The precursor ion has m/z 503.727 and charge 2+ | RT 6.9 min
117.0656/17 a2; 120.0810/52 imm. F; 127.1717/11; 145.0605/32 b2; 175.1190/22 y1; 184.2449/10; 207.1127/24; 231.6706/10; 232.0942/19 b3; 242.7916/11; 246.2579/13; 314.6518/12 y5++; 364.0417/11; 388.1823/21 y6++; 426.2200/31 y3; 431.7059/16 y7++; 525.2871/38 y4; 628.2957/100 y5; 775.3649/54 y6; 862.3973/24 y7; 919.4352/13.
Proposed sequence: SGSFCVNHR
Est. probability: 99%
Also possible: nothing close
Mods: none
Explained intensity: 81%
Backbone bonds with an ion: 6 of 8
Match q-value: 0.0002
Protein: Small ribosomal subunit protein uS2 (rpsB, A0A2A5TA28)
Position in protein: 87-95
Observed mass: 1005.439 Da
Order not fixed by the main ion series: S1-G2, N7-H8

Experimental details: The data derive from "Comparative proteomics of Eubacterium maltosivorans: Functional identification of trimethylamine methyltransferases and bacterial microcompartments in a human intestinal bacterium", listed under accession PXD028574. The sample was taken from Eubacterium maltosivorans. Eubacterium maltosivorans, a human gut bacterium, was grown on different quaternary amines (carnitine, choline, betaine) and a further condition to identify proteins such as trimethylamine methyltransferases and bacterial microcompartment proteins involved in their degradation. Each condition was done in two biological replicates and analysed by shotgun proteomics. Recorded for this sample: material: cells; medium: basal medium with 2.5 g/L peptone and 2.5 g/L yeast extract; time: late exponential phase. For digestion, trypsin was used. MS/MS on Orbitrap Exploris 480, fragmentation by HCD.